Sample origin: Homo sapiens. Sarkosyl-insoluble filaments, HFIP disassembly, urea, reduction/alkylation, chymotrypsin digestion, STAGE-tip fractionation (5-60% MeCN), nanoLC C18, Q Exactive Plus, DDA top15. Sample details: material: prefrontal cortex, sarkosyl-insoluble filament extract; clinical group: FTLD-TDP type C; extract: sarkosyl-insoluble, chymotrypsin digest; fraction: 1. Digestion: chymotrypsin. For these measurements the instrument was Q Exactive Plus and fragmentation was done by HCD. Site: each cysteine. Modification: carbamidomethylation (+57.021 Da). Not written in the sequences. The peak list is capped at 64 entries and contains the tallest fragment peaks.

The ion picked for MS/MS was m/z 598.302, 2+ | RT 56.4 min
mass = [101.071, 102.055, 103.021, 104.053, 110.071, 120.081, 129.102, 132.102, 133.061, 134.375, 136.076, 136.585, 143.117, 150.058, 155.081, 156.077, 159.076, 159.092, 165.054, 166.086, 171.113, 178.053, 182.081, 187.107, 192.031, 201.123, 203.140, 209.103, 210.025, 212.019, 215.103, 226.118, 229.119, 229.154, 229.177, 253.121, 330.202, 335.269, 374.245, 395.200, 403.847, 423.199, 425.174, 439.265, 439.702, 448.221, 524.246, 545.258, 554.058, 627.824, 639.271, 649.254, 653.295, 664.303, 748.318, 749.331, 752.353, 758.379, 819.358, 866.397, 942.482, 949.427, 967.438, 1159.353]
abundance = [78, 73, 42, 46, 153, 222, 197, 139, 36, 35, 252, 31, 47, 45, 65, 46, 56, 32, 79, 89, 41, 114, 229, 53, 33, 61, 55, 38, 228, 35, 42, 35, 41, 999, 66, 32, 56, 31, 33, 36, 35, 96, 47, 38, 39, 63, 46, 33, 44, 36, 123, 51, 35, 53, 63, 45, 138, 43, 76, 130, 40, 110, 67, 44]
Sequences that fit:
1) VDAHTDINTPL | secure
Theoretical neutral mass: 1194.5881 Da | Intensity explained: 41% | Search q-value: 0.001 | Protein's organism: Homo sapiens | Precursor neutral mass: 1194.589 Da
Labelled peaks:
mz,ion
110.071,imm. H
132.102,y1
187.107,a2
215.103,b2
229.154,y2
330.202,y3
395.200,a4
423.199,b4
425.174,internal DAHT
524.246,b5
639.271,b6
752.353,b7
866.397,b8
949.427,b9-H2O
967.438,b9